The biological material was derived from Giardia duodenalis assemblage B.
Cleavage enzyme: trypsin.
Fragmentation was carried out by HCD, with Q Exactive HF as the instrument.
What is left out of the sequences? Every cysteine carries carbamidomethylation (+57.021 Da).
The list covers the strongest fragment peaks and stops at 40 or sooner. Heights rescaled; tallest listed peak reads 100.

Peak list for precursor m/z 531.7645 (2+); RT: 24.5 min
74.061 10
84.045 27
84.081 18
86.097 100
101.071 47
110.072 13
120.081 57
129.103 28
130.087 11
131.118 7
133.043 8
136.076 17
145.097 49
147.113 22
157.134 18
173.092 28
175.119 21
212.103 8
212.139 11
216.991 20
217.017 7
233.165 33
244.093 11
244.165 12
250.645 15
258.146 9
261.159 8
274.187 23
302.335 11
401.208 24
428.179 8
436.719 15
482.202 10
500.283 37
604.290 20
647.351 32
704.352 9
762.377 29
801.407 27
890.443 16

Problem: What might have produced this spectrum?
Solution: TAQDFPEVR, probability 99%

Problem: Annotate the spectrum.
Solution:
120.081 immonium F
145.097 a2
101.071 immonium Q
500.283 y4
647.351 y5
762.377 y6
173.092 b2
84.045 immonium E-18
274.187 y2
175.119 y1
890.443 y7
436.719 y7-18^2
250.645 y4^2
74.061 a1

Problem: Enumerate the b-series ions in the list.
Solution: b2.

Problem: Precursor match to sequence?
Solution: Theoretical m/z 531.7644; mass error +0.3 ppm.